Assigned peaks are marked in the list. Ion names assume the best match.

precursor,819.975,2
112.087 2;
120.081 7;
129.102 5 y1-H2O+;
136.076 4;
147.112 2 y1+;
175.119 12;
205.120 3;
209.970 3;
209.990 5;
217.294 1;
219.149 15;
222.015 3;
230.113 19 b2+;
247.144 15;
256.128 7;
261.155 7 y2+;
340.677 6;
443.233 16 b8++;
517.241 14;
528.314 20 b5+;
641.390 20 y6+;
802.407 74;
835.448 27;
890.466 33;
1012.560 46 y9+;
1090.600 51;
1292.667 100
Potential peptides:
  TQIGKVEEILGPINK, 0.99
Modified residues: none
Molecular formula: C73H127N19O23
Matched intensity: 26%
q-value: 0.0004
From protein: H/ACA ribonucleoprotein complex subunit (CHLRE_13g567850v5, A0A2K3CZF8)
Observed mass: 1637.935 Da
Residues the ladder does not order: T1-Q2, I3-K5, L10-I13

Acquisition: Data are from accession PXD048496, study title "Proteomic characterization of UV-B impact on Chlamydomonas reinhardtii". Origin (species): Chlamydomonas reinhardtii. The sample: material: cells, membrane-enriched pellet; treatment: UV-B; time: 16 h; medium: High Salt Medium. Digestion protease: trypsin. Instrument: Q Exactive HF.